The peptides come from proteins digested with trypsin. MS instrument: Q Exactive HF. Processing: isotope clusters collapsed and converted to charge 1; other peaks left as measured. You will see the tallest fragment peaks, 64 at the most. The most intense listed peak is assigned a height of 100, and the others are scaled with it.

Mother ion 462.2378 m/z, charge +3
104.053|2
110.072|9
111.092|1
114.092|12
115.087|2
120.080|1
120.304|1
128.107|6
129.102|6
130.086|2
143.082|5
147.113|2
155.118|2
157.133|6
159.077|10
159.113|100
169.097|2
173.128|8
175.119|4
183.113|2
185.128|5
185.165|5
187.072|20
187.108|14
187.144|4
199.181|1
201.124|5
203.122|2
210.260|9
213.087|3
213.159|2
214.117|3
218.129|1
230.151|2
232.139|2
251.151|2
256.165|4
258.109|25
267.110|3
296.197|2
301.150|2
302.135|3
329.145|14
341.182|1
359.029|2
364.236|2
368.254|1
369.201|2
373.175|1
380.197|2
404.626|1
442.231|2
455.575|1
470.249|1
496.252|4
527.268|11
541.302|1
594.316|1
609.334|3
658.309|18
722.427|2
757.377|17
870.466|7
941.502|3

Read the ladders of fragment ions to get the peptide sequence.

Given a precursor m/z of 462.2378 and a charge of 3+, the neutral mass equals 1383.692 Da.

y ladder from the C-terminus, baseline water + proton = 19.018:
y1 175.119: +156.101 = R
y2 232.139: +57.020 = G
y3 369.201: +137.062 = H
y4 470.249: +101.048 = T
y5 527.268: +57.019 = G
y6 658.309: +131.041 = M
y7 757.377: +99.068 = V
y8 870.466: +113.089 = L/I
y9 941.502: +71.036 = A
Interval from the last y ion to the full peptide (MH+): 443.20 = an unresolved gap

Start at 1.007 (a proton) and follow the b series from the N-terminus:
b2 187.108: +186.101 = a gap that could be S + V
b3 302.135: +115.027 = D
b4 373.175: +71.040 = A

The complement of y 941.502 lies 71.03 from b 373.175: A

So far the sequence reads [gap 186.101]DAAALVMGTHGR, with masses in place of the unread parts. Leu and Ile weigh the same, so both are written L.

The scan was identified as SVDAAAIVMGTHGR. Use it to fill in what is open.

Gap 186.101 -> SV (186.100)
The whole peptide comes to 1383.693 Da, against 1383.692 measured.

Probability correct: 99%
Labelled peaks: [(175.119, "y1+"), (232.139, "y2+"), (369.201, "y3+"), (470.249, "y4+"), (527.268, "y5+"), (658.309, "y6+"), (757.377, "y7+"), (870.466, "y8+"), (941.502, "y9+"), (187.108, "b2+"), (302.135, "b3+"), (373.175, "b4+"), (169.097, "b2-H2O+"), (159.113, "a2+"), (115.087, "internal-AA-CO"), (143.082, "internal-AA"), (157.133, "internal-AI-CO"), (159.077, "internal-GT"), (185.128, "internal-AI"), (185.165, "internal-IV-CO"), (187.072, "internal-DA"), (213.159, "internal-IV"), (214.117, "internal-AAA"), (256.165, "internal-AAI"), (258.109, "internal-DAA"), (329.145, "internal-DAAA"), (104.053, "imm M"), (110.072, "imm H")]